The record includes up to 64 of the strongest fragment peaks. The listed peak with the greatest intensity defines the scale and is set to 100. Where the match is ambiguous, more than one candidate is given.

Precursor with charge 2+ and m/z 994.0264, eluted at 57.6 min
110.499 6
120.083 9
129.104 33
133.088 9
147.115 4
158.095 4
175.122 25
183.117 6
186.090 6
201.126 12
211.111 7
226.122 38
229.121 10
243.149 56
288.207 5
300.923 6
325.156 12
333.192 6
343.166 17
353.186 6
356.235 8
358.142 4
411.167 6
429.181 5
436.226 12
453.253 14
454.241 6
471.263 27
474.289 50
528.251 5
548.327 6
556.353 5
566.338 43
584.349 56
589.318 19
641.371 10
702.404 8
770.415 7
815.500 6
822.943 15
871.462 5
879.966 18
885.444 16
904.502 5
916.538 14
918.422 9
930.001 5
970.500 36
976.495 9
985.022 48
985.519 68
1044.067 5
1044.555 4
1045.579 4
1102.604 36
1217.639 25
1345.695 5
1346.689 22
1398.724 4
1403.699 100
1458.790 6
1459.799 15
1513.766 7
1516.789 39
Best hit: EVNKIGEDGETLIDWIR
Match confidence: firm
Also possible: none
Formula: C87H139N23O30
Precursor mass error: +16.3 ppm
Backbone bonds with an ion: 14 of 16
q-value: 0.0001
Measured neutral mass: 1986.038 Da
Peak annotations: 158.095: y1-NH3, 175.122: y1, 201.126: a2, 211.111: b2-H2O, 229.121: b2, 243.149: NK internal, 288.207: y2, 325.156: b3-H2O, 343.166: b3, 356.235: NKI internal, 453.253: b4-H2O, 454.241: b4-NH3, 471.263: b4, 474.289: y3, 556.353: a5, 566.338: b5-H2O, 584.349: b5, 589.318: y4, 641.371: b6, 702.404: y5, 770.415: b7, 822.943: y14++, 879.966: y15++, 885.444: b8, 916.538: y7, 985.022: parent-H2O++, 985.519: parent-NH3++, 1045.579: y8, 1102.604: y9, 1217.639: y10, 1346.689: y11, 1398.724: b13, 1403.699: y12, 1513.766: b14, 1516.789: y13
Looks chimeric with: ENNAVIEAELTNEIIASR, charge 2, m/z 993.53; its peaks: 333.192: y3, 358.142: b3, 429.181: b4, 528.251: b5

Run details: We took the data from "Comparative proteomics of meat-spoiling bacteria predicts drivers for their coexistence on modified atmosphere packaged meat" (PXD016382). Experimental condition: material: bacterial cells; medium: meat simulation medium; time: exponential growth phase. Protease: trypsin. How were the spectra acquired? On Q Exactive HF-X, using HCD.